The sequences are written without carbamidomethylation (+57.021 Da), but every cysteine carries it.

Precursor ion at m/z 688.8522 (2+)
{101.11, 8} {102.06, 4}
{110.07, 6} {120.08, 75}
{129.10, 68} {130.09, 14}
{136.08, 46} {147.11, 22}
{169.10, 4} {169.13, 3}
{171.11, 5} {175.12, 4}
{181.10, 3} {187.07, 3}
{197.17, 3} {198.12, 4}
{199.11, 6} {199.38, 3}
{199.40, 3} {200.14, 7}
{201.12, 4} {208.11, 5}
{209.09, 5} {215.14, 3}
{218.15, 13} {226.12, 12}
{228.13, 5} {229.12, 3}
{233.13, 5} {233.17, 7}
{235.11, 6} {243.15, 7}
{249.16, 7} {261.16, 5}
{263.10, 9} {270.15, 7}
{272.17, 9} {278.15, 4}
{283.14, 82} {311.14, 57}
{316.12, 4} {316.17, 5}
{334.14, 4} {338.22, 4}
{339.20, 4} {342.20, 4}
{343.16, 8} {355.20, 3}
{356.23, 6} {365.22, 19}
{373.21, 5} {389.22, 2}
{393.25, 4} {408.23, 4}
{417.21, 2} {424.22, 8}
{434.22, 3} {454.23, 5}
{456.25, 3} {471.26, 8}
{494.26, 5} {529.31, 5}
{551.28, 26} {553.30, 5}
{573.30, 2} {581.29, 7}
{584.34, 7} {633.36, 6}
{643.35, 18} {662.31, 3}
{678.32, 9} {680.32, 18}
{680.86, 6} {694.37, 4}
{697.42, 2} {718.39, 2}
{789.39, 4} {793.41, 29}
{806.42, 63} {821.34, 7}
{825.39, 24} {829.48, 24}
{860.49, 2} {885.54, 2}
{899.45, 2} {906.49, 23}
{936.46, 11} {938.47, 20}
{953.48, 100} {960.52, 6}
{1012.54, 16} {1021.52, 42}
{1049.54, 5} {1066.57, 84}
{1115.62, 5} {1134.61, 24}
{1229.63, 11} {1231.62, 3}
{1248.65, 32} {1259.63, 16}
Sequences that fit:
1) FYLFYNRPEK: possible, 50%
2) FYIFYNRPEK: possible, 50%
Mass alone cannot separate the I and L versions.
Neutral mass: 1375.690 Da
What each peak is (best match): 101.11 -> immonium K, 102.06 -> immonium E, 120.08 -> immonium F, 129.10 -> y1-H2O, 130.09 -> y1-NH3, 136.08 -> immonium Y, 147.11 -> y1, 233.17 -> internal LF-CO, 261.16 -> internal LF, 283.14 -> a2, 311.14 -> b2, 355.20 -> y3-H2O, 373.21 -> y3, 424.22 -> b3, 434.22 -> internal YNR, 529.31 -> y4, 551.28 -> b8^2, 581.29 -> internal FYNR, 643.35 -> y5, 789.39 -> y6-NH3, 806.42 -> y6, 936.46 -> y7-NH3, 953.48 -> y7, 1049.54 -> y8-NH3, 1066.57 -> y8, 1229.63 -> y9
Apparently also in the isolation window: KNIDILEGEFAK, 2+, precursor 688.88. Ions: 218.15 -> y2, 243.15 -> b2, 356.23 -> b3, 365.22 -> y3, 471.26 -> b4, 494.26 -> y4, 584.34 -> b5, 680.32 -> y6, 697.42 -> b6, 793.41 -> y7, 906.49 -> y8, 1012.54 -> b9, 1021.52 -> y9, 1134.61 -> y10, 1248.65 -> y11

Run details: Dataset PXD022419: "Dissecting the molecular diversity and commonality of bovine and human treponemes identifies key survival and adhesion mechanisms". The peptides come from proteins digested with trypsin. The instrument in this experiment was Q Exactive.